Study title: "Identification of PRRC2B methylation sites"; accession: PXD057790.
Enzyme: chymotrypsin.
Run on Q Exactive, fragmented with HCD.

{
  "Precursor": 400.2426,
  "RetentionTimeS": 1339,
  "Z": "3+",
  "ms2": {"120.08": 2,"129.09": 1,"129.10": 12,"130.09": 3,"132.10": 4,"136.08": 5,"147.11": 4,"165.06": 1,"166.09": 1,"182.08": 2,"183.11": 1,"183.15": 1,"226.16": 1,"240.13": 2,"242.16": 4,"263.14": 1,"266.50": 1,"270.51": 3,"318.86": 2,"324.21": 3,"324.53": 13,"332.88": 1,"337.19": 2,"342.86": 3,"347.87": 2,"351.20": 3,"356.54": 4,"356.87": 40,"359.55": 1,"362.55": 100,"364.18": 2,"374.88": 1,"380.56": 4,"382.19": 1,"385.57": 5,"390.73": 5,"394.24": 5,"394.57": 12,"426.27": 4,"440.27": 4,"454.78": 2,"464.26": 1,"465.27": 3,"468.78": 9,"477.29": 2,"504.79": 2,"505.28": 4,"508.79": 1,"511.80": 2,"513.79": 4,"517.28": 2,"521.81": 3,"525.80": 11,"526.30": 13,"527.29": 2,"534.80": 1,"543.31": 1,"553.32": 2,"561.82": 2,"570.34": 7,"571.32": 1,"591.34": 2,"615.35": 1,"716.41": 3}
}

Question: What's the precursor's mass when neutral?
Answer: Neutral mass: 1197.706 Da; formula: (m/z − 1.00728) × 3.

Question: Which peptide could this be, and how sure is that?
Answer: RIGRTGRVGNL (confidence 99%)

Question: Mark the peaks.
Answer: 132.10 [y1+], 615.35 [y6+], 716.41 [y7+], 465.27 [y9++], 521.81 [y10++], 242.16 [b4++], 477.29 [b9++], 390.73 [b7-NH3++], 440.27 [b8-NH3++], 468.78 [b9-NH3++], 525.80 [b10-NH3++], 394.24 [p-H2O+++], 394.57 [p-NH3+++], 526.30 [b10-NH3++ M+1]

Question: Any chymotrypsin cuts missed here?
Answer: Missed sites: 0.

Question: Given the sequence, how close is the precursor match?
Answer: A theoretical m/z of 400.2424 puts the error at +0.4 ppm.